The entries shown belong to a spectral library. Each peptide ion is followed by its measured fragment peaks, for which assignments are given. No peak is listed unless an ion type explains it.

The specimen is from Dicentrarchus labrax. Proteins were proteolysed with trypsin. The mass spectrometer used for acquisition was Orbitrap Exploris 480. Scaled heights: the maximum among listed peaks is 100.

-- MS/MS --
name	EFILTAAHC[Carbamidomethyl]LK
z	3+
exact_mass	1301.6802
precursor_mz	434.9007
m/z (Th)  Abund     ion
120.0807  64.1      F immonium
129.1023  10.4      y1-18
130.0863  7.3       y1-17
145.0973  31.9      TA-28 internal
147.1132  11.4      y1
173.0921  23.6      TA internal
187.1440  32.7      LT-28 internal
197.1281  11.7      LT-18 internal
199.1805  51.7      IL-28 internal
209.1039  4.0       AH internal
215.1388  23.5      LT internal
227.1754  21.4      IL internal
233.1651  13.3      FI-28 internal
244.1297  6.8       TAA internal
249.1235  57.5      a2
259.1079  17.0      b2-18
260.1979  5.4       y2
261.1591  4.2       FI internal
277.1186  11.8      b2
279.1473  17.1      y4(2+)
280.1425  4.2       AAH internal
298.0976  10.8      HC[Carbamidomethyl] internal
314.6657  20.5      y5(2+)
328.2259  3.7       ILT internal
350.1844  40.0      y6(2+)
369.1330  5.4       AHC[Carbamidomethyl] internal
372.1920  8.9       b3-18
381.1870  4.9       TAAH internal
391.7032  11.6      y7-18(2+)
400.7080  100.0     y7(2+)
420.2281  33.9      y3
440.1727  6.2       AAHC[Carbamidomethyl] internal
448.2461  15.4      y8-18(2+)
457.2502  66.0      y8(2+)
482.2178  3.8       AHC[Carbamidomethyl]L internal
504.7857  5.3       y9-18(2+)
513.7936  7.5       y9(2+)
557.2875  41.2      y4
628.3239  62.4      y5
699.3616  78.0      y6
782.3976  5.2       y7-18
800.4075  85.0      y7
913.4944  12.1      y8
How sure: 0.99

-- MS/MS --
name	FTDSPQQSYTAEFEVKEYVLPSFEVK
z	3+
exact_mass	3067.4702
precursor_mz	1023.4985
m/z (Th)  Abund     ion
120.0807  100.0     F immonium
129.1022  39.2      y1-18
130.0862  6.7       y1-17
136.0758  10.3      Y immonium
147.1128  17.5      y1
185.0921  8.3       SP internal
203.0663  11.6      DS internal
221.1285  45.1      a2
226.1187  37.6      PQ internal
228.1705  7.3       y2-18
231.1129  13.6      b2-18
246.1810  19.8      y2
249.1233  35.4      b2
277.1177  7.3       EF internal
304.1136  8.5       TDS internal
346.1391  18.4      b3-18
354.1773  27.9      PQQ internal
357.2133  7.0       y3-18
364.1500  21.8      b3
423.1899  11.4      a4
441.2083  9.8       SPQQ internal
451.1824  22.3      b4
461.2025  21.6      PSFE internal
522.2919  6.9       y4
560.2712  10.0      PSFEV internal
669.8699  7.8       y11(2+)
706.3776  94.9      y6
804.3539  8.2       b7
819.4626  35.4      y7
918.5288  21.7      y8
957.5014  7.8       y16(2+)
1008.0274 10.4      y17(2+)
1008.5272 18.4      y17(2+) iso1
1081.5947 25.4      y9
1089.5668 12.6      y18(2+)
1133.0736 26.7      y19(2+)
1188.5884 13.9      y20-17(2+)
1192.6265 6.3       y10-18
1197.1013 16.3      y20(2+)
1197.5980 28.6      y20(2+) iso1
1210.6368 32.5      y10
1252.6201 9.3       y21-17(2+)
1309.6620 33.4      y22(2+)
1338.7390 22.8      y11
1353.1810 7.5       y23(2+)
1410.6910 9.5       y24(2+)
1437.8046 11.2      y12
1566.8353 6.3       y13
1713.9125 8.5       y14
How sure: 0.99

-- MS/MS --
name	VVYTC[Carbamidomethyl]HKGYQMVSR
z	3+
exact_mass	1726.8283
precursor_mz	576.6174
m/z (Th)  Abund     ion
136.0754  12.2      Y immonium
158.0920  11.7      y1-17
171.1493  33.3      a2
175.1188  100.0     y1
199.1442  15.0      b2
553.2807  3.8       y9(2+)
633.2906  7.5       y10(2+)
683.8221  11.1      y11(2+)
756.3429  4.7       y12-18(2+)
756.8406  4.8       y12-17(2+)
765.3500  34.7      y12(2+)
814.8828  7.0       y13(2+)
840.3956  17.2      y7
968.5035  9.5       y8
How sure: 0.99

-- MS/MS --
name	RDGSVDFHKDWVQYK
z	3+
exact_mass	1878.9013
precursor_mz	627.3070
m/z (Th)  Abund     ion
120.0807  19.5      F immonium
129.1023  100.0     y1-18
130.0865  18.6      y1-17
136.0758  20.6      Y immonium
147.1127  27.4      y1
272.1355  41.6      b2
310.1768  20.2      y2
521.7563  11.7      b9(2+)
552.2855  10.4      y8(2+)
579.2741  11.0      b10(2+)
630.2855  53.1      b6
777.3530  25.6      b7
785.8696  7.9       b13(2+)
804.8922  11.0      y13(2+)
838.4104  14.2      y6
914.4183  11.4      b8
966.5107  17.1      y7
How sure: 0.99